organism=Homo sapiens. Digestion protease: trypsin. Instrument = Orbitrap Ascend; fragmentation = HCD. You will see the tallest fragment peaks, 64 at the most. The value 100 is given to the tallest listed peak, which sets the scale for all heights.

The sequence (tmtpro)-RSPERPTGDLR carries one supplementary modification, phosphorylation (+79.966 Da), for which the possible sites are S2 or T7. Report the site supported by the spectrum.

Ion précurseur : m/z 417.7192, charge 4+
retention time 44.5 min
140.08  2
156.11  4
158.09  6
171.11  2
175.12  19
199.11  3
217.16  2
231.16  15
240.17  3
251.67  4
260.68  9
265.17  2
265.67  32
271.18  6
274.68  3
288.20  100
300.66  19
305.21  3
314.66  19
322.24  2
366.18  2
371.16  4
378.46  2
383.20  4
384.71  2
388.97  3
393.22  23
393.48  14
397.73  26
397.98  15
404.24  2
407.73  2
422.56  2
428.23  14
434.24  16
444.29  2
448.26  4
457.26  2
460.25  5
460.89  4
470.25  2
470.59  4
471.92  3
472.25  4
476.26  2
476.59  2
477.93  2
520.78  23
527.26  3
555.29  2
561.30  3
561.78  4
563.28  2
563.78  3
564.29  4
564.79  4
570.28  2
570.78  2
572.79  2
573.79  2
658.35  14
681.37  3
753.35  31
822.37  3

b2++ at 314.66, y9++ at 520.78 and y6 at 658.35 can be explained by S2 but not by T7. The modified site is S2, giving (tmtpro)-RS(ph)PERPTGDLR.

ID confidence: 99%
Marked peaks: y1-NH3 158.09; int(PT-CO) 171.11; y1 175.12; int(PT) 199.11; b1++ 231.16; b2-H3PO4++ 265.67; y2-NH3 271.18; y2 288.20; cleaved tag 305.21; b2++ 314.66; int(PTGD) 371.16; int(PER) 383.20; p-H3PO4++++ 393.22; p-H3PO4++++ isotope 393.48; y7++ 407.73; y4 460.25; b9+++ 460.89; y8++ 472.25; y9++ 520.78; y10-H3PO4++ 555.29; y5 561.30; y6 658.35